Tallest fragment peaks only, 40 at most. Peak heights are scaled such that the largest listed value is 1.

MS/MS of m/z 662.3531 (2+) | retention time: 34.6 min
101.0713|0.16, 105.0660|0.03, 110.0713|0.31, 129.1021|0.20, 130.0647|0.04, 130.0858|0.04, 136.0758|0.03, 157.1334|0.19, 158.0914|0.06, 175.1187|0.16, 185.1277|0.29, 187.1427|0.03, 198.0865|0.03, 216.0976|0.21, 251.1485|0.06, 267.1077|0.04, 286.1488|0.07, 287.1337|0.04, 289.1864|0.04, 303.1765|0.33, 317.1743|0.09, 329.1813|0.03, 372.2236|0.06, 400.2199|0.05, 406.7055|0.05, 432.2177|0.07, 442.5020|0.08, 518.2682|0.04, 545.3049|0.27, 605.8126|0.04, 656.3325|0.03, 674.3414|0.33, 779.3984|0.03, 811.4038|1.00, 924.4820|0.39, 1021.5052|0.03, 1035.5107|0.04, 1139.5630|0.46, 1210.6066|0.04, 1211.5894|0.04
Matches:
  IASQLHELEQR	0.99
Formula: C56H94N18O19
Theoretical neutral mass: 1322.6943 Da
Share of listed intensity explained: 89%
Bond coverage: 9 of 10
Residues the ladder does not order: S3-Q4
Fragment ions: Q immonium at 101.0713; H immonium at 110.0713; a2 at 157.1334; y1-NH3 at 158.0914; y1 at 175.1187; b2 at 185.1277; internal SQ-H2O at 198.0865; internal SQ at 216.0976; internal LH at 251.1485; internal HE at 267.1077; y2-NH3 at 286.1488; internal ASQ at 287.1337; y2 at 303.1765; b6-NH3²⁺ at 317.1743; internal SQL at 329.1813; a4 at 372.2236; b4 at 400.2199; y3 at 432.2177; y8-NH3²⁺ at 518.2682; y4 at 545.3049; y10²⁺ at 605.8126; y5-H2O at 656.3325; y5 at 674.3414; b7 at 779.3984; y6 at 811.4038; y7 at 924.4820; y8-NH3 at 1035.5107; y9 at 1139.5630; y10 at 1210.6066

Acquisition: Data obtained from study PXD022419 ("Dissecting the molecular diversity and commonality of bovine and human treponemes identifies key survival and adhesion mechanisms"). Conditions of this sample: material: cell pellet. The protease used was trypsin. The instrument used was Q Exactive.